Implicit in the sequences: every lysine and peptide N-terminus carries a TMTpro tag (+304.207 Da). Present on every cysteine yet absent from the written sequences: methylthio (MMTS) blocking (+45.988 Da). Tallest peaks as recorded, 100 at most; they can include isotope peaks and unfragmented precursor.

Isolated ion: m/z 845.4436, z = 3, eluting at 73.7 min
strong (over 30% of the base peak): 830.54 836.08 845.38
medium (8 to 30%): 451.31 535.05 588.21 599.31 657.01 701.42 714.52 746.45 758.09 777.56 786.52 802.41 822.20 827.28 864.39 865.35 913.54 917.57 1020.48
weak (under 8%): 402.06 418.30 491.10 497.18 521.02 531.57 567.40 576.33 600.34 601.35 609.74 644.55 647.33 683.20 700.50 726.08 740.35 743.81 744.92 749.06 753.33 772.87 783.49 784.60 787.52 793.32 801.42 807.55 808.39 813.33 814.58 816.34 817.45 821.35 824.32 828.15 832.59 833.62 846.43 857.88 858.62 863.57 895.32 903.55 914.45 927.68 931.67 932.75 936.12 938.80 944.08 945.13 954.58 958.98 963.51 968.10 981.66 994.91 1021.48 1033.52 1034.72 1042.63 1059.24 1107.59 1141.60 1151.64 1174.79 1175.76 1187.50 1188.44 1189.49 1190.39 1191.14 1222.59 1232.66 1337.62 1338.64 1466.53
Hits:
1. LLLTSVHEDDSGVYTCK | secure
Chemical formula: C98[13C]14H182N22[15N]4O35S2
Calculated mass: 2533.3053 Da
Explained intensity: 47%
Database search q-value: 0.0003
Species: Homo sapiens
Fragment assignments:
418.30 b1
451.31 y1
535.05 b7++
599.31 b8++
600.34 y2
601.35 y2 isotope
644.55 b3
657.01 b9++
701.42 y3
714.52 b10++
749.06 b11-H2O++
758.09 b11++
777.56 b12-H2O++
786.52 b12++
802.41 y11++
814.58 b5-H2O
832.59 b5
833.62 b5 isotope
836.08 b13++
864.39 y4
865.35 y4 isotope
895.32 y13++
913.54 b6-H2O
914.45 b6-H2O isotope
917.57 b14++
931.67 b6
932.75 b6 isotope
958.98 b15-H2O++
963.51 y5
968.10 b15++
1020.48 y6
1021.48 y6 isotope
1033.52 b16-H2O++
1042.63 b16++
1059.24 y16++
1107.59 y7
1222.59 y8
1337.62 y9
1338.64 y9 isotope
1466.53 y10

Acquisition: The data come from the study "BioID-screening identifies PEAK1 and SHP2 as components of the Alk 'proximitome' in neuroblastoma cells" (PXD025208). Origin (species): Homo sapiens. Conditions of this sample: strain: neuroblastoma cell line expressing inducible ALK-BirA*; material: cells; extract: streptavidin pull-down of biotinylated proteins. The peptides result from digestion with trypsin. Spectra were acquired by CID fragmentation; the instrument was Orbitrap Fusion Lumos. The fragment scans are low resolution (about ±0.5 m/z).